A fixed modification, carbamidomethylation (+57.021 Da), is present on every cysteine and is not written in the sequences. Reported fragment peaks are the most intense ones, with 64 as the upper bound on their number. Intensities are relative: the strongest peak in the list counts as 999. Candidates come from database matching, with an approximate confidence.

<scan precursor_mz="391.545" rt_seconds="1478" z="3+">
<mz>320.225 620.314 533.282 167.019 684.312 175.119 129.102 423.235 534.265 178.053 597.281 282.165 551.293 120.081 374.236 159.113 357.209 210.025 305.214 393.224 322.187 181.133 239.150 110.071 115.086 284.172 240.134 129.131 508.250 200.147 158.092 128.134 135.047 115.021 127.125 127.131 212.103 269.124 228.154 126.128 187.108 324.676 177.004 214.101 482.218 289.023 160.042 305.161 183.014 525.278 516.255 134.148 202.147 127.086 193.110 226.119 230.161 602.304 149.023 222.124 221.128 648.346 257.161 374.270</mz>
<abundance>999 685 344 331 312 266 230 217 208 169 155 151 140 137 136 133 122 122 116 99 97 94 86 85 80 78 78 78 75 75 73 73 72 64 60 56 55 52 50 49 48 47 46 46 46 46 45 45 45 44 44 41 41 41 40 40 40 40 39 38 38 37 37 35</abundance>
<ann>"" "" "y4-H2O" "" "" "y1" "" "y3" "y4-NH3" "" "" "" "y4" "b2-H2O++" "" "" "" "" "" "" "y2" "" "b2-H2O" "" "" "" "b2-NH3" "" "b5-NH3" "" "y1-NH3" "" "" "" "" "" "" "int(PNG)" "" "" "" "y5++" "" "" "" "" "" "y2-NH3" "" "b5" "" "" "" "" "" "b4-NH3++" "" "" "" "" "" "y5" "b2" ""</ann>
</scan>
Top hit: KQPNGPQTFR
Certainty: 0.99
Not ruled out: nothing close
Formula: C51H81N17O15; Monoisotopic mass: 1171.6098 Da; Explained intensity: 27%; Bond coverage: 6 of 9; Organism: Mus musculus; Order not shown by the fragments: K1-Q2, P3-G5

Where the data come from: Species in the dataset: Acyrthosiphon pisum and Mus musculus. The study introduces SDC-ACE, an enrichment method for S-palmitoylated peptides based on their co-precipitation with sodium deoxycholate under acidic conditions. It is applied to mouse brain, to six mouse tissues compared by TMTpro labelling, and to brains of diabetic db/db mice versus wild type. Sample details: material: tissue membrane protein fraction (pooled TMT mix of six tissues); tmt channels: kidney, heart, brain, liver, brown adipose tissue, white adipose tissue (2 replicates each), tissue mixture; extract: SDC-ACE enriched de-palmitoylated peptides; method: TMTpro labelling, high pH RP fractionation, Orbitrap Exploris 480, HCD; fraction: high pH fraction 01. Proteins were subjected to digestion with trypsin. These are HCD spectra.